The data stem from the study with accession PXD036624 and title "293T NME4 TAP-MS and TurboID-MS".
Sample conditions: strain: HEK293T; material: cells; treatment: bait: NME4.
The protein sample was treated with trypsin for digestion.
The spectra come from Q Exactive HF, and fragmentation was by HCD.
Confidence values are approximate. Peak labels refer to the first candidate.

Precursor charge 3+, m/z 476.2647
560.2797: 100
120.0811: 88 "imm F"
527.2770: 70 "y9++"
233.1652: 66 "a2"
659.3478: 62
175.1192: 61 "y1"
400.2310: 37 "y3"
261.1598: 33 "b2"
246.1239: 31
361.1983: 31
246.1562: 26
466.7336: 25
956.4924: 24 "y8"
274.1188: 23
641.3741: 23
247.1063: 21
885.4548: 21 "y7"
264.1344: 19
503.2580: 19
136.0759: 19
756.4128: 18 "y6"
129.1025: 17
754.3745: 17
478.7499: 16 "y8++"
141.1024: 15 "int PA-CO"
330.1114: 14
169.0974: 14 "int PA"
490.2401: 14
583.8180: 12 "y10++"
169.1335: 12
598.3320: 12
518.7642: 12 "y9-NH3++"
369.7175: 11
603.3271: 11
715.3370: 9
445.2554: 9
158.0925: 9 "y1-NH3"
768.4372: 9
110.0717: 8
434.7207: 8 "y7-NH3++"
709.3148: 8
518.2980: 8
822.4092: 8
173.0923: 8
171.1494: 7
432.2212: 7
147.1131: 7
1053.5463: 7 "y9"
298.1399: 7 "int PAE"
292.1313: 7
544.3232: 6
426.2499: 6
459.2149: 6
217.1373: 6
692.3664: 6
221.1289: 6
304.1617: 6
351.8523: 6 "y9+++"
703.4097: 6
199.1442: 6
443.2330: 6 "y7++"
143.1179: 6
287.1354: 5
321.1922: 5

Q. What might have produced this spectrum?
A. FLLPAENNKPQR
Match confidence: near certain
Competing matches: nothing close